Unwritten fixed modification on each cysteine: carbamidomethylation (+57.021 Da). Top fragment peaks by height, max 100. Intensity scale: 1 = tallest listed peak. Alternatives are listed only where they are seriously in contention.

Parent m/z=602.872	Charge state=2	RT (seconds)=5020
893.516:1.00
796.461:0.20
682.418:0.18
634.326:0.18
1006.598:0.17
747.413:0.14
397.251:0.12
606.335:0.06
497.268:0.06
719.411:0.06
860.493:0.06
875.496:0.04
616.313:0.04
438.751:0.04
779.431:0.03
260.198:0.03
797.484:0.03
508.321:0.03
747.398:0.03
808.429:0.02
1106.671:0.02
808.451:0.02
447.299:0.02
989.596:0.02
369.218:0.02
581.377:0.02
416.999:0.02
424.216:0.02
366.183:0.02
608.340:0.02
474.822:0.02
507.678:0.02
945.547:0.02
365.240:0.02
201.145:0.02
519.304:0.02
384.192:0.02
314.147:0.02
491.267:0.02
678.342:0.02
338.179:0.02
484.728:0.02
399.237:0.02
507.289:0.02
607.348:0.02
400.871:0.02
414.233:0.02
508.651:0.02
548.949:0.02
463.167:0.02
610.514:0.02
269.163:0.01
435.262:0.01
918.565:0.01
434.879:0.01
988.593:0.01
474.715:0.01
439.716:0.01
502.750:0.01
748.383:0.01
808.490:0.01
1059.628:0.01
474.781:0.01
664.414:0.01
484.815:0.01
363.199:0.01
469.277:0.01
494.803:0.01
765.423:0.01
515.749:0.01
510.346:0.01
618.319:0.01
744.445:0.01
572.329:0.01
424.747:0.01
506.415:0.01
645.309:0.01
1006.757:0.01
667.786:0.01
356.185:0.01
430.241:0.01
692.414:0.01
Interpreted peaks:
ion	m/z
y2 +LK	260.198
y3 +H	397.251
y4 +L	510.346
y5 +A	581.377
y6 +T	682.418
y7 +N	796.461
y8 +P	893.516
y9 +L	1006.598
b8	808.490
b9 +H	945.547
y6-18	664.414
y7-17	779.431
y8-18	875.496
y8-17^2+	438.751
y9-18	988.593
y9-17	989.596
y9-18^2+	494.803
b6-17	607.348
int. PNTAL	497.268
int. PNTALH	634.326
Call: VVLPNTALHLK - 99%
Mods: none; Molecular formula: C56H97N15O14; Monoisotopic mass: 1203.7339 Da; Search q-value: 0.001; Protein: Major vault protein (MVP, Q3SYU9); Species: Bos taurus; Neutral mass: 1203.729 Da; Residues the ladder does not order: L10-K11

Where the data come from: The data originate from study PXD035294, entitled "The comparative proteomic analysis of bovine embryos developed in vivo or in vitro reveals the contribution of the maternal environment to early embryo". Species of origin: Bos taurus. The study compares the proteome of bovine embryos developed in vivo (recovered from superovulated, inseminated donors) with embryos produced in vitro, to assess the maternal contribution to early development. Pools of 4 grade-1 embryos at five stages (4-6 cell, 8-12 cell, morula, compact morula, blastocyst) were analysed by label-free quantitative nanoLC-MS/MS, with 3-4 pools per origin and stage. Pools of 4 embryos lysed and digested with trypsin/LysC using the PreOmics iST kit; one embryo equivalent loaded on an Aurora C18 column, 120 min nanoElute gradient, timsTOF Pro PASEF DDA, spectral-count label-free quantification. Sample conditions: material: pool of 4 embryos; time: 8-12 cell stage. The protease used was trypsin. MS instrument: timsTOF.